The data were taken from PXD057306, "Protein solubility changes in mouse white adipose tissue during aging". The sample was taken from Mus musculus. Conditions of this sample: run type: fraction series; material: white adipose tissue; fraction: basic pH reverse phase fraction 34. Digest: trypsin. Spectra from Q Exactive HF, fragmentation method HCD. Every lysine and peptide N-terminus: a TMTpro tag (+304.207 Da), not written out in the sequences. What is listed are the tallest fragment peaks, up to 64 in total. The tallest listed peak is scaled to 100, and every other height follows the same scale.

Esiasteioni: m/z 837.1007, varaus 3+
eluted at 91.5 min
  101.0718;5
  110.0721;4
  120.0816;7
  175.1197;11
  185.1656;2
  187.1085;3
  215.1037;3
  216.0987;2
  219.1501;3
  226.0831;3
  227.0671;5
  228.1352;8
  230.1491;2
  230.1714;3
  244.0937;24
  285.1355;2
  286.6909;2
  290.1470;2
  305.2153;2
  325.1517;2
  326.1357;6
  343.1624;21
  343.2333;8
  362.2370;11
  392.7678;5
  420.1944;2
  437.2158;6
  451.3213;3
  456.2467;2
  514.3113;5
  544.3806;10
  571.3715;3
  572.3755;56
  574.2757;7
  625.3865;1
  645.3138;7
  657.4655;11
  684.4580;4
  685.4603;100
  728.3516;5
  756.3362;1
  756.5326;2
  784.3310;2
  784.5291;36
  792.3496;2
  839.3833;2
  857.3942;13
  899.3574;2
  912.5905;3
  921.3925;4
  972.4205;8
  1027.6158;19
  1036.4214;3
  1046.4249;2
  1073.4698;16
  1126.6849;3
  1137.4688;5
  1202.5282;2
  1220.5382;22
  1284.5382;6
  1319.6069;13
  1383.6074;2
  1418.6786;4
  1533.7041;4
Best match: GPLLVQDVVFTDEM(ox)AHFDR (near certain, 99%)
PTMs: oxidation on M14
Elemental formula: C106[13C]7H174N26[15N]2O34S
Bonds covered: 17 of 18
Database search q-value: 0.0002
Neutral mass: 2508.280 Da
Fragment annotation: {"y1+": 175.1197, "y2+": 290.1470, "y3+": 437.2158, "y4+": 574.2757, "y5+": 645.3138, "y6+": 792.3496, "y7+": 921.3925, "y8+": 1036.4214, "y9+": 1137.4688, "y10+": 1284.5382, "y11+": 1383.6074, "b1+": 362.2370, "b3+": 572.3755, "b4+": 685.4603, "b5+": 784.5291, "b6+": 912.5905, "b7+": 1027.6158, "b8+": 1126.6849, "y3-NH3+": 420.1944, "y6-CH4SO+": 728.3516, "y7-CH4SO+": 857.3942, "y8-CH4SO+": 972.4205, "y9-CH4SO+": 1073.4698, "y10-CH4SO+": 1220.5382, "y11-CH4SO+": 1319.6069, "y12-CH4SO+": 1418.6786, "y13-CH4SO+": 1533.7041, "a3+": 544.3806, "a4+": 657.4655, "a5+": 756.5326, "internal DV-CO": 187.1085, "internal DV": 215.1037, "internal QD-CO": 216.0987, "internal VQ": 228.1352, "internal QD": 244.0937, "internal HF": 285.1355, "internal VQD": 343.1624, "internal LVQD": 456.2467, "immonium Q": 101.0718, "immonium H": 110.0721, "immonium F": 120.0816, "cleaved tag": 305.2153}